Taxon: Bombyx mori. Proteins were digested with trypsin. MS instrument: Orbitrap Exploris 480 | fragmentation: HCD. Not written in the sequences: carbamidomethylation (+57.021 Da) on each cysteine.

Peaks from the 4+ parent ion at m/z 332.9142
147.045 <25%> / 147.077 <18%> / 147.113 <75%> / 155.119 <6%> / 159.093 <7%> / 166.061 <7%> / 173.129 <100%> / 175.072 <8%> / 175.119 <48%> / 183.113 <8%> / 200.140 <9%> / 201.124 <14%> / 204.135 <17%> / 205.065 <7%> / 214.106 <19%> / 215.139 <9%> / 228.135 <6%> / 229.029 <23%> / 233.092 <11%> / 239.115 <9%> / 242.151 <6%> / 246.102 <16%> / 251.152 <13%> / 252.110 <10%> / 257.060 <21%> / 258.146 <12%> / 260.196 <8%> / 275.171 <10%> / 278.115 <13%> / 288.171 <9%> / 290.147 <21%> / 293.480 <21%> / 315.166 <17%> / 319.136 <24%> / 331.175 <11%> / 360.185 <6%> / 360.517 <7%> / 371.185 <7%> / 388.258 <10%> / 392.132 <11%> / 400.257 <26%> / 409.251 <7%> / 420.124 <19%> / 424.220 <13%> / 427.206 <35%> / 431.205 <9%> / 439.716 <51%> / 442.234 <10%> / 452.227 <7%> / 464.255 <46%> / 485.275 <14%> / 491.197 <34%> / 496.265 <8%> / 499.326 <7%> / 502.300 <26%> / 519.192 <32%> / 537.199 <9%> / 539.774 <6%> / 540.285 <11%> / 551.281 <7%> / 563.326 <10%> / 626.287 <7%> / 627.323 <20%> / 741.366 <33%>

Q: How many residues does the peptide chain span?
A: Residues: 11.

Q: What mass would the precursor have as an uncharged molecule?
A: It comes to 1327.628 Da, via (m/z − 1.00728) × 4.

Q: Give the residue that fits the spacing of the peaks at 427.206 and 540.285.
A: The separation is 113.079, consistent with leucine or isoleucine (L/I) at residue mass 113.084.

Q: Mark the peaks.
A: 175.119 = y_1 +R, 290.147 = y_2 +D, 427.206 = y_3 +H, 214.106 = y_3++, 540.285 = y_4 +L, 627.323 = y_5 +S, 741.366 = y_6 +N, 371.185 = y_6++, 439.716 = y_7++ +H, 293.480 = y_7+++, 331.175 = y_8+++ +L, 539.774 = y_9++ +S, 360.185 = y_9+++, 431.205 = y_7-NH3++, 233.092 = b_2-H2O, 315.166 = int NSL, 452.227 = int SLHN, 360.517 = y_9+++ isotope

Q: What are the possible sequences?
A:
* YSSLHNSLHDR (high, 99%)

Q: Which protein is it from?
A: Nesprin-1 (A0A8R2LZE5), residues 14960 to 14970; the same sequence is also encoded elsewhere (other genes: 8).

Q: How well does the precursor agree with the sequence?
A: m/z calculated: 332.9140. Resulting error: +0.6 ppm.